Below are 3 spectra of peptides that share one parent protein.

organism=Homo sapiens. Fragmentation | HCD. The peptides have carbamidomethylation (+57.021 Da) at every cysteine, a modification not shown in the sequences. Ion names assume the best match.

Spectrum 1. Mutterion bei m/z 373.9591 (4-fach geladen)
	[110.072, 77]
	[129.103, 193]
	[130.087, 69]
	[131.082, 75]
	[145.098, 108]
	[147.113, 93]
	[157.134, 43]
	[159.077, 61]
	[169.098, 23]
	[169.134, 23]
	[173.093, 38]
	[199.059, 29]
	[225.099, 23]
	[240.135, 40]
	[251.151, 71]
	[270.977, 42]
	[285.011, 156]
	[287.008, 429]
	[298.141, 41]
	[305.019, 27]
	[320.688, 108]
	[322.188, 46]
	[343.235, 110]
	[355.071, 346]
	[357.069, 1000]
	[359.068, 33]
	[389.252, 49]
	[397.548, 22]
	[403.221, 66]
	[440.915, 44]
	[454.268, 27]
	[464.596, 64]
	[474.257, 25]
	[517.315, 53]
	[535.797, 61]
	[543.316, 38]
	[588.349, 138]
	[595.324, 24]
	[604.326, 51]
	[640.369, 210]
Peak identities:
m/z 147.113: y1
m/z 343.235: y3
m/z 543.316: y5
m/z 640.369: y6
m/z 320.688: y6²⁺
m/z 535.797: y10²⁺
m/z 604.326: y11²⁺
m/z 403.221: y11³⁺
m/z 440.915: y12³⁺
m/z 464.596: y13³⁺
m/z 173.093: b2
m/z 129.103: y1-H2O
m/z 130.087: y1-NH3
m/z 454.268: y4-H2O
m/z 595.324: y11-H2O²⁺
m/z 145.098: a2
m/z 298.141: int PAE
m/z 322.188: int ALH
m/z 110.072: imm H
Proposed sequence: TALHSSQKPAEPVK
Assignment confidence: 99%
Lower-ranked matches: n/a

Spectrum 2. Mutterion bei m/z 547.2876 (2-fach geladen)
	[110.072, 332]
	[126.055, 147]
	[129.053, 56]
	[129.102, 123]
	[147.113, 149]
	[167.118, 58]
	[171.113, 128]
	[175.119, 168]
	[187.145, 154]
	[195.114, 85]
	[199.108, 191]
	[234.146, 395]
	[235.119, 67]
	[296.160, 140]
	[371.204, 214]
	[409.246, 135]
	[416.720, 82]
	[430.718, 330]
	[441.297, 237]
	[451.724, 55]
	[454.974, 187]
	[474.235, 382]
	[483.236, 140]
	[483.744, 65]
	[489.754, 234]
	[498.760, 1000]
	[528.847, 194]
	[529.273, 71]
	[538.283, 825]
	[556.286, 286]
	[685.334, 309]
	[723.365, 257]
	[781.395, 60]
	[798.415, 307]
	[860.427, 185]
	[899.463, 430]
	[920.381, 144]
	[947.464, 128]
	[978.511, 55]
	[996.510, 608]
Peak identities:
m/z 147.113: y1
m/z 234.146: y2
m/z 371.204: y3
m/z 556.286: y5
m/z 685.334: y6
m/z 798.415: y7
m/z 899.463: y8
m/z 996.510: y9
m/z 498.760: y9²⁺
m/z 195.114: b2
m/z 296.160: b3
m/z 409.246: b4
m/z 538.283: b5
m/z 723.365: b7
m/z 860.427: b8
m/z 430.718: b8²⁺
m/z 947.464: b9
m/z 474.235: b9²⁺
m/z 129.102: y1-H2O
m/z 781.395: y7-NH3
m/z 978.511: y9-H2O
m/z 489.754: y9-H2O²⁺
m/z 167.118: a2
m/z 171.113: int PT-CO
m/z 199.108: int PT
m/z 110.072: imm H
Proposed sequence: PPTLEGQHSK
Assignment confidence: 99%
Lower-ranked matches: n/a

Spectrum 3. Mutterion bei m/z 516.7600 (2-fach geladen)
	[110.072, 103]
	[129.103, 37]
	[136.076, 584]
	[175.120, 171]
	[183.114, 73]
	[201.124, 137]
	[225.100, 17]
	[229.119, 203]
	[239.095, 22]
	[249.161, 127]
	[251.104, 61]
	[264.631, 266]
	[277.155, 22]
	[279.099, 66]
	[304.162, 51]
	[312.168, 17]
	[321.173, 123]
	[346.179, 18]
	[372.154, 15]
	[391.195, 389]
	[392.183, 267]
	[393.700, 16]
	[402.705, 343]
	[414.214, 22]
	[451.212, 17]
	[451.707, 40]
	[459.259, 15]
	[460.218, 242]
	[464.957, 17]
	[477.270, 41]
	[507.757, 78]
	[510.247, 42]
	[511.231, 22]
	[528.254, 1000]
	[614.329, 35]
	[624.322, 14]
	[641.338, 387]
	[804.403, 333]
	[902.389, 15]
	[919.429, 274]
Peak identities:
m/z 175.120: y1
m/z 304.162: y2
m/z 391.195: y3
m/z 528.254: y4
m/z 264.631: y4²⁺
m/z 641.338: y5
m/z 321.173: y5²⁺
m/z 804.403: y6
m/z 402.705: y6²⁺
m/z 919.429: y7
m/z 460.218: y7²⁺
m/z 229.119: b2
m/z 392.183: b3
m/z 510.247: y4-H2O
m/z 511.231: y4-NH3
m/z 312.168: y5-H2O²⁺
m/z 393.700: y6-H2O²⁺
m/z 451.212: y7-H2O²⁺
m/z 451.707: y7-NH3²⁺
m/z 624.322: b5-H2O
m/z 201.124: a2
m/z 507.757: precursor-H2O²⁺
m/z 225.100: int HS
m/z 249.161: int YL-CO
m/z 251.104: int DY-CO
m/z 277.155: int YL
m/z 279.099: int DY
m/z 414.214: int YLH
m/z 110.072: imm H
m/z 136.076: imm Y
Proposed sequence: LDYLHSER
Assignment confidence: 99%
Lower-ranked matches: n/a

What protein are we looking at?
Serine/threonine-protein kinase 25 (STK25, O00506).

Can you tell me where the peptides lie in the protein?
LDYLHSER (128-135), PPTLEGQHSK (232-241), TALHSSQKPAEPVK (337-350).

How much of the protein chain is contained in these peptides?
8% coverage, from 32 of 426 residues.